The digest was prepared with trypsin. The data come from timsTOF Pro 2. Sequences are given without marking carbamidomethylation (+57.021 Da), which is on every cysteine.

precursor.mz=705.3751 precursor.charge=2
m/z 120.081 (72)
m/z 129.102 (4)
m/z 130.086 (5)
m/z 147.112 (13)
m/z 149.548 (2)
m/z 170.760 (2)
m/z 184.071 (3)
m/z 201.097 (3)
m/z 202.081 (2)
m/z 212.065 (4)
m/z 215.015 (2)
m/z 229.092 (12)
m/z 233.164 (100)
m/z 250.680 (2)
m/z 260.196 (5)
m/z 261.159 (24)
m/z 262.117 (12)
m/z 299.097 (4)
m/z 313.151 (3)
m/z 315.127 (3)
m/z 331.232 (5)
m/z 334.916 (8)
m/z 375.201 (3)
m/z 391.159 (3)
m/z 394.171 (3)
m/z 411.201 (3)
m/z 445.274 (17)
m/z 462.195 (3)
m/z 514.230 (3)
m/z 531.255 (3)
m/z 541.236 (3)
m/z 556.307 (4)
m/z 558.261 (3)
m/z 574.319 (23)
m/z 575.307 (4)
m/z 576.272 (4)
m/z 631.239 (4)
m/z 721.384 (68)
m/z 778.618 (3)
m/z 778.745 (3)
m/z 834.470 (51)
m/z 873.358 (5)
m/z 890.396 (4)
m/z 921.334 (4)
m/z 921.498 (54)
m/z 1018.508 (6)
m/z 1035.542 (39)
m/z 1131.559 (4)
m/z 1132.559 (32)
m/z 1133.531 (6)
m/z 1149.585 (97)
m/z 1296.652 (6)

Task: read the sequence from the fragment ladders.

The neutral mass calculated from the precursor m/z 705.3751 and charge 2+ is 1408.736 Da.

y series, C-terminal end first, starting from the mass of water plus a proton (19.018):
y1 147.112: +128.094 = K
y2 260.196: +113.084 = L/I
y3 331.232: +71.036 = A
y4 445.274: +114.042 = N
y5 574.319: +129.045 = E
y6 721.384: +147.065 = F
y7 834.470: +113.086 = L/I
y8 921.498: +87.028 = S
y9 1035.542: +114.044 = N
y10 1149.585: +114.043 = N
y11 1296.652: +147.067 = F
Taking the last y ion from MH+ leaves 113.09 = L/I

b series, N-terminal residue first, counted from a proton (1.007):
b2 261.159: +260.152 = a gap, perhaps F + L/I
b3 375.201: +114.042 = N
b5 576.272: +201.071 = a gap, perhaps N + S

Peptide: LFNNSLFENAIK | calculated mass: 1408.735 Da. Caveat: nothing in these steps tells L from I.

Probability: 99%
Peak assignments: y1 +K = 147.112 | y2 +I = 260.196 | y3 +A = 331.232 | y4 +N = 445.274 | y5 +E = 574.319 | y6 +F = 721.384 | y7 +L = 834.470 | y8 +S = 921.498 | y9 +N = 1035.542 | y10 +N = 1149.585 | y11 +F = 1296.652 | b2 +LF = 261.159 | b3 +N = 375.201 | b5 +NS = 576.272 | y1-H2O = 129.102 | y1-NH3 = 130.086 | y5-H2O = 556.307 | y9-NH3 = 1018.508 | b5-H2O = 558.261 | b10-NH3 = 1133.531 | a2 = 233.164 | int(NS-H2O) = 184.071 | int(NN-CO) = 201.097 | int(NS) = 202.081 | int(NN) = 229.092 | int(FN) = 262.117 | int(ENA) = 315.127 | int(FEN) = 391.159 | int(FENA) = 462.195 | immonium F = 120.081